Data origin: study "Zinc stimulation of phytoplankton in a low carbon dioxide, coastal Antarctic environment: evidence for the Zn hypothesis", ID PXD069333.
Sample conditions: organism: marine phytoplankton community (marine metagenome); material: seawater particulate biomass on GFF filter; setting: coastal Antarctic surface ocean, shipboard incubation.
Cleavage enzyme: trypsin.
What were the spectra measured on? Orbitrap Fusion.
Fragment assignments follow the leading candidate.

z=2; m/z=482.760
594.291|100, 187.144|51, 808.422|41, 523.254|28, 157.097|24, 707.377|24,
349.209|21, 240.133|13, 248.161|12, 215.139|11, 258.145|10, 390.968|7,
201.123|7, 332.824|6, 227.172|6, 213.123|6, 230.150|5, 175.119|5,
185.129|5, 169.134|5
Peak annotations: 248.161 = y2, 349.209 = y3, 523.254 = y4, 594.291 = y5, 707.377 = y6, 808.422 = y7, 157.097 = b2, 258.145 = b3, 240.133 = b3-H2O, 230.150 = a3, 185.129 = int(IA), 187.144 = int(TI-CO), 201.123 = int(VT), 215.139 = int(TI)
Leading candidate: GVTIAC[+71.0371]TTK
Conf.: 0.90
Chemical formula: C40H73N11O14S
Explained intensity: 91%
Bonds covered: 6 of 8
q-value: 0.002
Neutral mass: 963.505 Da